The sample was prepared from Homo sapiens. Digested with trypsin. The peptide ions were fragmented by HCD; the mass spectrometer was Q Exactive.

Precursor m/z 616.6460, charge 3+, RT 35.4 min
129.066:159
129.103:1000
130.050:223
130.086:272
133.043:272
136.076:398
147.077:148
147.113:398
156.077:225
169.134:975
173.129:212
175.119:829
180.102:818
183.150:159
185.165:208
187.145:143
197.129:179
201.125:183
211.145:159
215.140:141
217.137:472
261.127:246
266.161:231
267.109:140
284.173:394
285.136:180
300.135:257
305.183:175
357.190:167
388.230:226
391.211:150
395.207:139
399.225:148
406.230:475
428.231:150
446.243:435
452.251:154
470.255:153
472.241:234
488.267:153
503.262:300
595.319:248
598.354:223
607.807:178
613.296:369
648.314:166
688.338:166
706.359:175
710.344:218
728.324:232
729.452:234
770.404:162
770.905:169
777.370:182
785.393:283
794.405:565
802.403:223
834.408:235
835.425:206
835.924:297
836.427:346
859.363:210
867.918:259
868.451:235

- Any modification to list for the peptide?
  Yes. Modification list: oxidation on M2 and deamidation on Q12.

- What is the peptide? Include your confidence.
  - LM[Oxidation]SFRPIKMDAQ[Deamidated]EHK (highly likely, 95%)

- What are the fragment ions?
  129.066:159 [none]
129.103:1000 [y1-H2O]
130.050:223 [none]
130.086:272 [y1-NH3]
133.043:272 [none]
136.076:398 [none]
147.077:148 [none]
147.113:398 [y1]
156.077:225 [none]
169.134:975 [none]
173.129:212 [none]
175.119:829 [none]
180.102:818 [none]
183.150:159 [none]
185.165:208 [none]
187.145:143 [none]
197.129:179 [b2-CH4SO]
201.125:183 [none]
211.145:159 [none]
215.140:141 [none]
217.137:472 [none]
261.127:246 [b2]
266.161:231 [y2-H2O]
267.109:140 [none]
284.173:394 [y2]
285.136:180 [none]
300.135:257 [none]
305.183:175 [none]
357.190:167 [none]
388.230:226 [none]
391.211:150 [none]
395.207:139 [y3-H2O]
399.225:148 [none]
406.230:475 [none]
428.231:150 [none]
446.243:435 [none]
452.251:154 [none]
470.255:153 [none]
472.241:234 [none]
488.267:153 [none]
503.262:300 [none]
595.319:248 [none]
598.354:223 [none]
607.807:178 [none]
613.296:369 [y5]
648.314:166 [none]
688.338:166 [none]
706.359:175 [none]
710.344:218 [none]
728.324:232 [y6]
729.452:234 [none]
770.404:162 [none]
770.905:169 [none]
777.370:182 [none]
785.393:283 [y13-H2O^2]
794.405:565 [y13^2]
802.403:223 [none]
834.408:235 [none]
835.425:206 [none]
835.924:297 [y14-CH4SO^2]
836.427:346 [y14-CH4SO^2+i]
859.363:210 [y7]
867.918:259 [y14^2]
868.451:235 [none]

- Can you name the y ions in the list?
  y1, y2, y5, y6, y7, y13 and y14.

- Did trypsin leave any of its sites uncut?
  Total missed: 1 (after K8).

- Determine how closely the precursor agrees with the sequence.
  Referenced to the computed m/z of 616.6429, the error is +5.0 ppm.

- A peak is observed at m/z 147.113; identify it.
  Ion: y1. m/z: 147.113. Corresponds to the last residue (K), charge 1+.